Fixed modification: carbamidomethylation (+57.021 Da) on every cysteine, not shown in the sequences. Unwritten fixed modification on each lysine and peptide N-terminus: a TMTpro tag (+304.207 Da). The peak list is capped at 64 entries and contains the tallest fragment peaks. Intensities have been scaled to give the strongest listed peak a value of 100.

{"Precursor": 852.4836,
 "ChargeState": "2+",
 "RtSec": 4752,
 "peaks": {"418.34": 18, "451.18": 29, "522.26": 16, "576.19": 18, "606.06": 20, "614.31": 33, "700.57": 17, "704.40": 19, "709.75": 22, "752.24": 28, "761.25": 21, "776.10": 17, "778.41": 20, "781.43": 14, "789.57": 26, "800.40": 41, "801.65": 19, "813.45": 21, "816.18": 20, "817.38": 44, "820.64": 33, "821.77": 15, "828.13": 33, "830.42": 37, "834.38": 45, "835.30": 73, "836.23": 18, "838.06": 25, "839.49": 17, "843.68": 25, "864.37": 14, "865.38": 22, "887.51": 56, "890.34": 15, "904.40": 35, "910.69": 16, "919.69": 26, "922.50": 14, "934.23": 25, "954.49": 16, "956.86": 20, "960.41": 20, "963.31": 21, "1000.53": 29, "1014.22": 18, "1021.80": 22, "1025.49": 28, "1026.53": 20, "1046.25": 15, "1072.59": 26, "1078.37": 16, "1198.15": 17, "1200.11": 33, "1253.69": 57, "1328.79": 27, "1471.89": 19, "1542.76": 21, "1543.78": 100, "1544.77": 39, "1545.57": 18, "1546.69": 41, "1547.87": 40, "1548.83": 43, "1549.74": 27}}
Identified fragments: {"451.18": "y1", "614.31": "y2", "800.40": "y3", "887.51": "y4", "1000.53": "y5", "1328.79": "y8", "576.19": "b3", "704.40": "b4", "817.38": "b5", "904.40": "b6", "1253.69": "b8", "1072.59": "b7-H2O", "843.68": "prec-H2O²⁺"}
Peptide call: AAEQISWYK - 99%
Mods: only the fixed ones
Error: -0.8 ppm
Intensity explained: 25%
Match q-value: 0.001
Protein match: Acyl-CoA synthetase short-chain family member 3, mitochondrial (Acss3, Q14DH7)
Location: 75-83
Organism: Mus musculus
Order not shown by the fragments: A2-E3

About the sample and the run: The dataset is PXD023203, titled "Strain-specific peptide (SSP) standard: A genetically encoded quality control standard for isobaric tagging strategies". This one is from Mus musculus. Experimental condition: material: liver; mixed channels: liver from 8 mouse strains (129S1/SvImJ, A/J, C57BL/6J, CAST/EiJ, NOD/ShiLtJ, NZO/HlLtJ, PWK/PhJ, WSB/EiJ). enzyme=trypsin. Fragmentation: CID; instrument: Orbitrap Eclipse. Low-resolution MS/MS; allow 0.5 m/z on fragment masses.